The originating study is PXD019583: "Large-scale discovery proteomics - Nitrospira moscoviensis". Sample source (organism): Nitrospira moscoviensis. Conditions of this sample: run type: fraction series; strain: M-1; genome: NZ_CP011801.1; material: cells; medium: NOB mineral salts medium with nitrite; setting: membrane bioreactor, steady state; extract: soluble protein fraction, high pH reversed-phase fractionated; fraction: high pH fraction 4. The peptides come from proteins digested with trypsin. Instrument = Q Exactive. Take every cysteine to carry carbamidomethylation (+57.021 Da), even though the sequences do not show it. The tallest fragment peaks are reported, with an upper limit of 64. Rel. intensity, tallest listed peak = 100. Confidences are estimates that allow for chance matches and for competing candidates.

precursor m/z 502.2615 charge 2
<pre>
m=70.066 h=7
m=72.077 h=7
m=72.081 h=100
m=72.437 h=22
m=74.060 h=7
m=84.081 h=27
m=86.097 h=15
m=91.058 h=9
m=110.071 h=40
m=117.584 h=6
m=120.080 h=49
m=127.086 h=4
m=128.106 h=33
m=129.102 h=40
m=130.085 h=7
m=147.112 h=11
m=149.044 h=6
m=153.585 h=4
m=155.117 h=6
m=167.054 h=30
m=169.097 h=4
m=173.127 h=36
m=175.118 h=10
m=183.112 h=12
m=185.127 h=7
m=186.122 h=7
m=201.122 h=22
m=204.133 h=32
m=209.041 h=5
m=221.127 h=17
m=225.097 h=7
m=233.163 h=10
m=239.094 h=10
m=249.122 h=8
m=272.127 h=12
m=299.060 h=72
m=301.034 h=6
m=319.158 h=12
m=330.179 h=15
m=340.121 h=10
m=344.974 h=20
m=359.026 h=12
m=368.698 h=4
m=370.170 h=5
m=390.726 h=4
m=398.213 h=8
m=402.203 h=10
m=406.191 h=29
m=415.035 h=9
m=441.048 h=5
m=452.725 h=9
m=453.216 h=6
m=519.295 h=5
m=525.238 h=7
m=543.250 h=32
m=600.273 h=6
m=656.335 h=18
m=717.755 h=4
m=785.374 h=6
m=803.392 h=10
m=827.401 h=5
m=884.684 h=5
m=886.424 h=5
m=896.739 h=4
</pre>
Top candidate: VTFLHSN[Deamidated]GK
Confidence: 99%
Alternative assignments: none close
PTMs: deamidation on N7
Formula: C45H70N12O14
Error: -5.0 ppm
Intensity explained: 63%
Cleavages seen: 8 of 8
Order not fixed by the main ion series: none
What each peak is: 147.11 (y1) | 204.13 (y2) | 319.16 (y3) | 406.19 (y4) | 543.25 (y5) | 272.13 (y5²⁺) | 656.34 (y6) | 803.39 (y7) | 402.20 (y7²⁺) | 452.73 (y8²⁺) | 201.12 (b2) | 129.10 (y1-H2O) | 130.09 (y1-NH3) | 186.12 (y2-H2O) | 525.24 (y5-H2O) | 886.42 (y8-H2O) | 183.11 (b2-H2O) | 330.18 (b3-H2O) | 173.13 (a2) | 221.13 (int. TF-CO) | 225.10 (int. HS) | 249.12 (int. TF) | 340.12 (int. HSN[Deamidated]) | 398.21 (int. FLH) | 72.08 (immonium V) | 74.06 (immonium T) | 84.08 (immonium K-NH3) | 86.10 (immonium L/I) | 110.07 (immonium H) | 120.08 (immonium F)